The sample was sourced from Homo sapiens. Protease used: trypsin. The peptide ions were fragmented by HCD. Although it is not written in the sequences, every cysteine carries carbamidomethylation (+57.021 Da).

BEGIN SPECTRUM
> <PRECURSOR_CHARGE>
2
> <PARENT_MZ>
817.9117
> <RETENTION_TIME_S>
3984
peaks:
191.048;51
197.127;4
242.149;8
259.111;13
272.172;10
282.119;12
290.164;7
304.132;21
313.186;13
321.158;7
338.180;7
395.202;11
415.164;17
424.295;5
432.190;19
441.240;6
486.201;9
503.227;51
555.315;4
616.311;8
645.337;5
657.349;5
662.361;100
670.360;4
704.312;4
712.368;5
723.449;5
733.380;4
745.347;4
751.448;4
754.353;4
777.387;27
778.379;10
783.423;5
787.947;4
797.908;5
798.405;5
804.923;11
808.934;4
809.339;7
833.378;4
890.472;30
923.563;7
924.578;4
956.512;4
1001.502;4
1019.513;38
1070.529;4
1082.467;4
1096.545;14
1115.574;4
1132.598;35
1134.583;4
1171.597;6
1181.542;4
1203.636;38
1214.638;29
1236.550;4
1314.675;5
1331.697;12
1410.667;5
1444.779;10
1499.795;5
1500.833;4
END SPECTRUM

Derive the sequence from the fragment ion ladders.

The precursor sits at m/z 817.9117 with charge 2+, so the neutral mass is 1633.809 Da.

Start at 19.018 (water plus a proton) and follow the y series from the C-terminus:
y2 338.180: +319.162 = a gap (could be R + Y, in either order)
y? 662.361: +324.181 = an unassigned stretch
y? 777.387: +115.026 = D
y? 890.472: +113.085 = L/I
y? 1019.513: +129.041 = E
y? 1132.598: +113.085 = L/I
y? 1203.636: +71.038 = A
y? 1331.697: +128.061 = Q
y? 1444.779: +113.082 = L/I
Remaining mass between the last y ion and MH+: 190.04 = M(+15.99) with the terminal +43.01

b-ion ladder, read starting at the N-terminus, from a single proton (1.007):
b1 191.048: +190.041 = M(+15.99) with the terminal +43.01
b2 304.132: +113.084 = L/I
b3 432.190: +128.058 = Q
b4 503.227: +71.037 = A
b5 616.311: +113.084 = L/I
b6 745.347: +129.036 = E

From these steps alone: [Carbamyl]-M[Oxidation]LQALELD[324.181][319.162]. Leu and Ile weigh the same, so both are written L.

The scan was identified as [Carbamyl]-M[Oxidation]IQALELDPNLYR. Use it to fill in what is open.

Gap 324.181 -> PNL (324.180)
Gap 319.162 -> YR (319.164)
Calculated mass 1633.813 Da; observed 1633.809 Da.

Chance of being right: 0.99
Fragment matches: 338.180 is y2 | 662.361 is y5 | 777.387 is y6 | 890.472 is y7 | 1019.513 is y8 | 1132.598 is y9 | 1203.636 is y10 | 1331.697 is y11 | 1444.779 is y12 | 191.048 is b1 | 304.132 is b2 | 432.190 is b3 | 503.227 is b4 | 616.311 is b5 | 745.347 is b6 | 321.158 is y2-NH3 | 645.337 is y5-NH3 | 1001.502 is y8-H2O | 1115.574 is y9-NH3 | 1314.675 is y11-NH3 | 657.349 is y11-H2O^2 | 415.164 is b3-NH3 | 486.201 is b4-NH3 | 242.149 is internal IQ | 313.186 is internal IQA